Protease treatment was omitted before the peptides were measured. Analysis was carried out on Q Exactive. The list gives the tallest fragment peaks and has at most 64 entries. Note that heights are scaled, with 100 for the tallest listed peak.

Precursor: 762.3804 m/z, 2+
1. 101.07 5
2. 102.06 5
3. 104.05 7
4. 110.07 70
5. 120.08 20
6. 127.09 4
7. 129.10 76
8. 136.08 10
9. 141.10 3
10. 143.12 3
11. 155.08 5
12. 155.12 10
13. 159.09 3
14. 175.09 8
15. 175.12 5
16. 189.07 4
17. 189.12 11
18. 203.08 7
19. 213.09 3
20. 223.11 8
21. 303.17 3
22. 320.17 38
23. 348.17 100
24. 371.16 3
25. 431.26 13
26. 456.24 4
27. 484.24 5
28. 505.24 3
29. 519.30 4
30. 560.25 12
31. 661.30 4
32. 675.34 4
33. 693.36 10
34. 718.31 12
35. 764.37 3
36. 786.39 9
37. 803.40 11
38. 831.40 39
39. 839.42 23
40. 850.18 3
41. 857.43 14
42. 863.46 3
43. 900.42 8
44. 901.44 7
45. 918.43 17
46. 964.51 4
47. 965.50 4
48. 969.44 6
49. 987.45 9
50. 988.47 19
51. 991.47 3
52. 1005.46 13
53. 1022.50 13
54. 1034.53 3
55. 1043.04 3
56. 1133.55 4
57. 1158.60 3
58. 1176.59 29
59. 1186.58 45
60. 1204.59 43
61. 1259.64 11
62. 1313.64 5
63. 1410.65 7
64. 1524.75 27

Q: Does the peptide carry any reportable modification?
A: Yes, report cyclisation to pyroglutamate on the N-terminus.

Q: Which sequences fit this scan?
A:
#1 [Gln->pyro-Glu]-QVHPDTGISSKAMGI (firm)

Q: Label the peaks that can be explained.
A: 101.07 -> immonium Q, 104.05 -> immonium M, 110.07 -> immonium H, 175.09 -> AM-CO internal, 189.07 -> MG internal, 189.12 -> y2, 203.08 -> AM internal, 213.09 -> PD internal, 303.17 -> SSK internal, 320.17 -> a3, 348.17 -> b3, 371.16 -> PDTG internal, 484.24 -> PDTGI internal, 519.30 -> y5, 560.25 -> b5, 661.30 -> b6, 675.34 -> y7-H2O, 693.36 -> y7, 718.31 -> b7, 803.40 -> a8, 831.40 -> b8, 863.46 -> y9, 900.42 -> b9-H2O, 918.43 -> b9, 964.51 -> y10, 987.45 -> b10-H2O, 1005.46 -> b10, 1133.55 -> b11, 1158.60 -> y12-H2O, 1176.59 -> y12, 1186.58 -> b12-H2O, 1204.59 -> b12, 1313.64 -> y13

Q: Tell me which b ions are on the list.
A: b3, b5, b6, b7, b8, b9, b10, b11 and b12.

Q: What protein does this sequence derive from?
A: H2B.U histone 2 (H2bu2, Q9D2U9), residues 48 to 62 (other genes whose proteins hold it: 14).

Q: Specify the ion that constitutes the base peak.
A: At m/z 348.17: b3, corresponding to the first 3 residues (QVH), charge 1+.

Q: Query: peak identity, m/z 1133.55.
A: Identity of m/z 1133.55: b11 - the first 11 residues (QVHPDTGISSK), charge 1+.